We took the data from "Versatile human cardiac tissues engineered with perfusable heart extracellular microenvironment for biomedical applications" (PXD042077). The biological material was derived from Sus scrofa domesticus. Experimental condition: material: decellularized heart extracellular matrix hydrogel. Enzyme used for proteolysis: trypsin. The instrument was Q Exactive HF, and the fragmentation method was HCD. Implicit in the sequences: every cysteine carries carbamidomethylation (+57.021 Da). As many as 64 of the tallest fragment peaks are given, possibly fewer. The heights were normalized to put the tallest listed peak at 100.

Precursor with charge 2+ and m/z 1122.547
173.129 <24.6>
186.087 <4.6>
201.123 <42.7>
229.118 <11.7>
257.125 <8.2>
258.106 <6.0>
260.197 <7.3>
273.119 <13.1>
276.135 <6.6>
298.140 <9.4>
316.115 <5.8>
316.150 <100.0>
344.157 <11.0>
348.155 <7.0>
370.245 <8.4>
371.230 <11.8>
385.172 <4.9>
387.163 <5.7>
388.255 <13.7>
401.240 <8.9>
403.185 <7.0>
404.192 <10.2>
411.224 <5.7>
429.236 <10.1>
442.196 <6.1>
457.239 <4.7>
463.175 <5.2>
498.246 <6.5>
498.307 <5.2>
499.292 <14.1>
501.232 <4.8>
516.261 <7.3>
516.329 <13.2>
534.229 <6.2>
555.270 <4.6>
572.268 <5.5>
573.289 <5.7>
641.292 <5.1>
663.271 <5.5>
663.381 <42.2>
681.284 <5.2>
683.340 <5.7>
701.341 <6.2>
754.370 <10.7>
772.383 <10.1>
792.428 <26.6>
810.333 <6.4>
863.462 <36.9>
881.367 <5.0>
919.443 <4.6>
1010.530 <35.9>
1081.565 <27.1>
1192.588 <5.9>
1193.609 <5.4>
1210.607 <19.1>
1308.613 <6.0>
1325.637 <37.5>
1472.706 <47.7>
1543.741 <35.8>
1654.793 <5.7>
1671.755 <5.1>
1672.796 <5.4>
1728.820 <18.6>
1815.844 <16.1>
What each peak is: 260.197 is y2 +LK; 388.255 is y3 +Q; 663.381 is y5 +FQ; 792.428 is y6 +E; 863.462 is y7 +A; 1010.530 is y8 +F; 1081.565 is y9 +A; 1210.607 is y10 +E; 1325.637 is y11 +D; 1472.706 is y12 +F; 1543.741 is y13 +A; 1728.820 is y15 +GQ; 1815.844 is y16 +S; 201.123 is b2 +SL; 316.150 is b3 +D; 429.236 is b4 +L; 516.261 is b5 +S; 573.289 is b6 +G; 701.341 is b7 +Q; 772.383 is b8 +A; 919.443 is b9 +F; 370.245 is y3-18; 371.230 is y3-17; 499.292 is y4-17; 1308.613 is y11-17; 298.140 is b3-18; 411.224 is b4-18; 683.340 is b7-18; 754.370 is b8-18; 173.129 is a2; 401.240 is a4; 186.087 is internal GQ; 229.118 is internal LD; 257.125 is internal QQ; 273.119 is internal SGQ; 276.135 is internal FQ; 316.115 is internal DEA; 344.157 is internal SGQA; 348.155 is internal EAF; 404.192 is internal FQQ
Best hit: SLDLSGQAFDEAFAEFQQLK 99%
PTMs: none
Chemical formula: C101H150N24O34
Theoretical neutral mass: 2243.0746 Da
Explained intensity: 84%
Bonds covered: 16 of 19
Neutral mass: 2243.079 Da